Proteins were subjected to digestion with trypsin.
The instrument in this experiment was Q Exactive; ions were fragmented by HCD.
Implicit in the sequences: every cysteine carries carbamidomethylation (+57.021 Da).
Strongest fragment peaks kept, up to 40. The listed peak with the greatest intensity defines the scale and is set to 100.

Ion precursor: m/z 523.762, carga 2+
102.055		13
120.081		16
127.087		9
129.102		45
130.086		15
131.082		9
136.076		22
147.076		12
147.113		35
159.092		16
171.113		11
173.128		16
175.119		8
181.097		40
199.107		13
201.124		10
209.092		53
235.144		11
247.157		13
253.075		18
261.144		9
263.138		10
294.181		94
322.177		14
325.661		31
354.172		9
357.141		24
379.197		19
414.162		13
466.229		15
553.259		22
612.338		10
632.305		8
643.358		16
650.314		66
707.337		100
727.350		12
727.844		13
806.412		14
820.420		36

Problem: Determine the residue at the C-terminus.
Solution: K (lysine).

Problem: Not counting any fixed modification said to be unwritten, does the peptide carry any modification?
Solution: The answer is no.

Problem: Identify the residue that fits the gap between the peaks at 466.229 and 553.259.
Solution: Peak-to-peak difference 87.030; matches serine (S), residue mass 87.032.

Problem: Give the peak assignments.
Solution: y1 +K (147.11) | y2 +F (294.18) | y4 +GD (466.23) | y5 +S (553.26) | y6 +P (650.31) | y6++ (325.66) | y7 +G (707.34) | y7++ (354.17) | y8 +L (820.42) | y1-H2O (129.10) | y1-NH3 (130.09) | y6-H2O (632.31) | b2-H2O (209.09) | b3-H2O (322.18) | b4-H2O (379.20) | a1 (102.06) | a2 (199.11) | int. LG (171.11) | int. PSGD (357.14) | imm(F) (120.08)

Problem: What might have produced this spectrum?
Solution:
#1 EPLGPSGDFK (99%)

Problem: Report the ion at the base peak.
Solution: Peak m/z 707.337 -> y7: the last 7 residues (GPSGDFK), charge 1+.

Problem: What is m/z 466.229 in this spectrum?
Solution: You are looking at y4 at m/z 466.229, which corresponds to the last 4 residues (GDFK), charge 1+.